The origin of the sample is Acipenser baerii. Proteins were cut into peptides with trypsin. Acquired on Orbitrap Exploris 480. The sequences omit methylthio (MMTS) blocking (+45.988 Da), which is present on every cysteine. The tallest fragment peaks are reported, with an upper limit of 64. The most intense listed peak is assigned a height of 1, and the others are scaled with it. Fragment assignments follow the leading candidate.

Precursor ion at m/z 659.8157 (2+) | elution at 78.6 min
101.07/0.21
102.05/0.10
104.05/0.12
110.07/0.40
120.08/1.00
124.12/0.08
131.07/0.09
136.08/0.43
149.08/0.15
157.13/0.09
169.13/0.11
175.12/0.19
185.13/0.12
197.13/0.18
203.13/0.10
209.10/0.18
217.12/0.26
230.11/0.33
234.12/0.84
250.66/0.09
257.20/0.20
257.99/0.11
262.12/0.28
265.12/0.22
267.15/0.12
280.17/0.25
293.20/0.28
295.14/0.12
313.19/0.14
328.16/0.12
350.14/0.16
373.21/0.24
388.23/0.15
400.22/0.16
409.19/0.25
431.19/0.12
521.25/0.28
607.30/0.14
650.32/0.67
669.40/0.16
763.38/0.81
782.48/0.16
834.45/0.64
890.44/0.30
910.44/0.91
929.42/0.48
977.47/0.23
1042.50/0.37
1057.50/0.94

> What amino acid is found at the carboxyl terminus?
R = arginine.

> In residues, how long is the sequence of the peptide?
Residues: 10.

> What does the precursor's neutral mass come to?
The neutral mass is 1317.617 Da, from (m/z − 1.00728) × 2.

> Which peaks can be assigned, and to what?
104.05 (imm M), 120.08 (imm F), 175.12 (y1), 234.12 (a2), 262.12 (b2), 267.15 (int. FF-CO), 295.14 (int. FF), 409.19 (b3), 521.25 (y4), 763.38 (y6), 910.44 (y7), 929.42 (b7), 1057.50 (y8)

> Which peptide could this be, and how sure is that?
NFFFLEMNTR
Confidence: firm, 99%

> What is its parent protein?
Propionyl-CoA carboxylase alpha chain, mitochondrial (EOD39_8081, A0A662YZN8, Acipenser ruthenus), residues 361 to 370 (other genes whose proteins hold it: 1).

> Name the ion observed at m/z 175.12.
m/z 175.12 is y1: the last residue (R), charge 1+.

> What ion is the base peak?
Peak at m/z 120.08, assigned imm F: the immonium ion of phenylalanine.

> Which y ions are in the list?
y1, y4, y6, y7 and y8.